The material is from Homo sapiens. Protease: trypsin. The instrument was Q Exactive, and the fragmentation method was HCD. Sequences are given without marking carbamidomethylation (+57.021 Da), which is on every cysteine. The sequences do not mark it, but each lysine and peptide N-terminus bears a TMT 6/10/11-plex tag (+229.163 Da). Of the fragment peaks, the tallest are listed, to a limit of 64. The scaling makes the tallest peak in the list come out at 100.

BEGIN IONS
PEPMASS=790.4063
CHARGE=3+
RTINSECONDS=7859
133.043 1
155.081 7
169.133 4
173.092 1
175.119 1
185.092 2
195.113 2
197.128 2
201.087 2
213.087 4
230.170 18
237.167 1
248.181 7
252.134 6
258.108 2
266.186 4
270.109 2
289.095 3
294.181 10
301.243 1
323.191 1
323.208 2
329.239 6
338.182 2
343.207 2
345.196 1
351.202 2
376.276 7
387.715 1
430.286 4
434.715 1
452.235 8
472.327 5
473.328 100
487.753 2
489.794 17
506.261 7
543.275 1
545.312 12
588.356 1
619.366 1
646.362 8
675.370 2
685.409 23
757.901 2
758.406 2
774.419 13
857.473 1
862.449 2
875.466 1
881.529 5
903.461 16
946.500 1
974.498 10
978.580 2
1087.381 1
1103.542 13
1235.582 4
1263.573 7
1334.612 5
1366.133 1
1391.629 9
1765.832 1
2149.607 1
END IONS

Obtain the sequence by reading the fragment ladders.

The uncharged mass of the precursor at m/z 790.4063 (3+) is 2368.197 Da.

y series, C-terminal residue first, counted from water plus a proton (19.018):
y1 376.276: +357.258 = K(+229.16)
y2 473.328: +97.052 = P
y3 588.356: +115.028 = D
y4 685.409: +97.053 = P
y6 881.529: +196.120 = a gap, perhaps P + V
y7 978.580: +97.051 = P
MH+ minus the last y ion: 1390.62 = residues not identified by this step

b ladder, read from the N-terminal end, beginning with a proton (1.007):
b1 329.239: +328.232 = V with the terminal +229.16
b2 430.286: +101.047 = T
b3 545.312: +115.026 = D
b4 646.362: +101.050 = T
b5 774.419: +128.057 = Q
b6 903.461: +129.042 = E
b7 974.498: +71.037 = A
b8 1103.542: +129.044 = E
b9 1263.573: +160.031 = C(+57.02)
b10 1334.612: +71.039 = A
b11 1391.629: +57.017 = G

Reading, N- to C-terminus: VTDTQEAECAGP<196.120>PDPK (unresolved stretches are given as masses).

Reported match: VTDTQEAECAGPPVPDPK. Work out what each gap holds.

196.120: PV, 196.121 by calculation
Whole peptide: calculated 2368.199 Da, measured 2368.197.

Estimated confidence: 99%
Identified fragments: 473.328: y2 | 685.409: y4 | 230.170: whole tag | 489.794: y7^2 | 903.461: b6 | 774.419: b5 | 1103.542: b8 | 545.312: b3 | 974.498: b7 | 294.181: int PPV | 1391.629: b11 | 646.362: b4 | 376.276: y1 | 155.081: int GP | 1263.573: b9 | 506.261: int PPVPD | 329.239: b1 | 252.134: int GPP | 1334.612: b10 | 881.529: y6 | 169.133: int PV-CO | 430.286: b2 | 1235.582: a9 | 213.087: int PD | 289.095: int CAG | 195.113: int PP | 343.207: y4^2 | 978.580: y7 | 197.128: int PV | 201.087: int EA | 185.092: int PD-CO | 258.108: int QE | 351.202: int GPPV | 875.466: a6 | 173.092: int EA-CO | 588.356: y3 | 133.043: immonium C(cam) | 946.500: a7 | 237.167: y2^2 | 301.243: a1